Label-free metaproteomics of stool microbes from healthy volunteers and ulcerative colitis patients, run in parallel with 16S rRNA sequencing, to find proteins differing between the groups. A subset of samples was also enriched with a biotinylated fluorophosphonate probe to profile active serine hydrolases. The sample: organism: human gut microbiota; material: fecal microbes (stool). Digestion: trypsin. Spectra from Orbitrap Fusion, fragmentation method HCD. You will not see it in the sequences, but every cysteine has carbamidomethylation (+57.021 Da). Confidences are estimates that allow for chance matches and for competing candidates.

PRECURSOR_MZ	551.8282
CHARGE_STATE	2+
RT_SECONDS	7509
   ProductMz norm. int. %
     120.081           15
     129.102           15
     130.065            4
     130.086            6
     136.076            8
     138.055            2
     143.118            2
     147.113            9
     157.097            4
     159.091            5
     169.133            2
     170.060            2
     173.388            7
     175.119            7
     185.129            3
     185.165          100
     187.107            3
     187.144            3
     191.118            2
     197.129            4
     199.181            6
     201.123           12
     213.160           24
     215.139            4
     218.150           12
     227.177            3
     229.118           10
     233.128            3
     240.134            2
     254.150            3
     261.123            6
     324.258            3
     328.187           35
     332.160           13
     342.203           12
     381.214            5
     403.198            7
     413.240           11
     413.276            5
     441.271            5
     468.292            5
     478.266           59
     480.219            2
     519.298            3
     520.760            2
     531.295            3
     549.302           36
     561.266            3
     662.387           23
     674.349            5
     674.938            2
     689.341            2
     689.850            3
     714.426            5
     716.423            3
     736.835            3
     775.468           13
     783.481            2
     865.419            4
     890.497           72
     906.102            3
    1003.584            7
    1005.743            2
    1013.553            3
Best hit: VIDLLAPYAK
Match confidence: confident
PTMs: none
Calculated mass: 1101.6434 Da
Bonds covered: 9 of 9
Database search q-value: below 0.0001
Labelled peaks: 129.102 [y1-H2O+] | 130.086 [y1-NH3+] | 136.076 [Imm-Y] | 147.113 [y1+] | 185.129 [int. LA] | 185.165 [a2+] | 199.181 [int. LL-CO] | 201.123 [y2-NH3+] | 213.160 [b2+] | 218.150 [y2+] | 227.177 [int. LL] | 229.118 [int. ID] | 233.128 [int. PY-CO] | 261.123 [int. PY] | 328.187 [b3+] | 332.160 [int. APY] | 342.203 [int. IDL] | 381.214 [y3+] | 403.198 [int. APYA] | 413.240 [int. DLLA] | 413.276 [a4+] | 441.271 [b4+] | 478.266 [y4+] | 549.302 [y5+] | 662.387 [y6+] | 775.468 [y7+] | 890.497 [y8+] | 1003.584 [y9+]